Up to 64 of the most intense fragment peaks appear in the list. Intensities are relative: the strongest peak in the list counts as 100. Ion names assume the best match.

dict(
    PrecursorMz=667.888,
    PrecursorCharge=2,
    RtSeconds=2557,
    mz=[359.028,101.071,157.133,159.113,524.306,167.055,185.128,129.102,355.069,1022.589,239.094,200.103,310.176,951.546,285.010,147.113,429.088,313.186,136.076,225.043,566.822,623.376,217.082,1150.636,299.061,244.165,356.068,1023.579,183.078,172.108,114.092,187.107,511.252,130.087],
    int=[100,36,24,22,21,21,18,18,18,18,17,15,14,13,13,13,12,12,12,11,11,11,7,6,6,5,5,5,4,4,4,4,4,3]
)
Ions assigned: 147.11 -> y1 +K | 310.18 -> y2 +Y | 524.31 -> y4 +TL | 623.38 -> y5 +V | 951.55 -> y8 +TNL | 1022.59 -> y9 +A | 1150.64 -> y10 +Q | 185.13 -> b2 +LA | 313.19 -> b3 +Q | 129.10 -> y1-H2O | 130.09 -> y1-NH3 | 566.82 -> y10-H2O++ | 157.13 -> a2 | 101.07 -> immonium Q | 136.08 -> immonium Y
Peptide call: LAQATNLVTLYK, very strong
Mods: none
Calculated monoisotopic mass: 1333.7606 Da
Explained intensity: 46%
Bond coverage: 7 of 11
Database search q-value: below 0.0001

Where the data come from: Taxonomy: Caulobacter vibrioides. Sample conditions: strain: NA1000 derivative; material: cells; extract: anti-FLAG co-immunoprecipitation after formaldehyde crosslinking. Digested with trypsin. Instrument: Q Exactive Plus, HCD.